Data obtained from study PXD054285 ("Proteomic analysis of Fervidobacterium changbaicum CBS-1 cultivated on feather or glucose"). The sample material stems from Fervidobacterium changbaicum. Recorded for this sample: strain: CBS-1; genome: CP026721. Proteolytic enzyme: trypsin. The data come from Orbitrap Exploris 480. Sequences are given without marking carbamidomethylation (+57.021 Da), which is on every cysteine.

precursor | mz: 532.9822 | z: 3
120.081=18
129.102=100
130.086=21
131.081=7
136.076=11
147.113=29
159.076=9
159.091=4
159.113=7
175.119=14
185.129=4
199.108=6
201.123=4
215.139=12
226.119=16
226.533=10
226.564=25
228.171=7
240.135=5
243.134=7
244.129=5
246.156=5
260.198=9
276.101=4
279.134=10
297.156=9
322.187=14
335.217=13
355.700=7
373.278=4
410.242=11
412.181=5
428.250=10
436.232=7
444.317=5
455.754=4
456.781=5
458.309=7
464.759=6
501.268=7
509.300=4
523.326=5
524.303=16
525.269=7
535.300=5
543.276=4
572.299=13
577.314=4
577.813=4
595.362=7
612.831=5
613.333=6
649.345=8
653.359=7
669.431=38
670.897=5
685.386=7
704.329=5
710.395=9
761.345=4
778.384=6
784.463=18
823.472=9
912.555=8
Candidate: ASVKDAIKDPQALIK
Confidence in the match: very strong
Next best: none found
Mods: none
Elemental formula: C71H125N19O22
Share of listed intensity explained: 56%
Cleavages seen: 11 of 14
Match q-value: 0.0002
Precursor neutral mass: 1595.925 Da
Residues the ladder does not order: V3-D5, P10-Q11
Annotation: 129.102 (y1-H2O+) | 669.431 (y6+) | 147.113 (y1+) | 130.086 (y1-NH3+) | 784.463 (y7+) | 335.217 (y6++) | 572.299 (b6+) | 410.242 (PQAL internal) | 428.250 (KDAI internal) | 297.156 (PQA internal) | 159.076 (b2+) | 260.198 (y2+) | 912.555 (y8+) | 685.386 (b7+) | 501.268 (b5+) | 131.081 (a2+) | 464.759 (b9++) | 613.333 (b12++ isotope) | 240.135 (b3-H2O+) | 444.317 (y4+) | 412.181 (DPQA internal) | 612.831 (b12++) | 456.781 (y8++) | 523.326 (PQALI internal) | 577.813 (b11++ isotope) | 577.314 (b11++) | 455.754 (b9-H2O++) | 373.278 (y3+) | 509.300 (y14+++)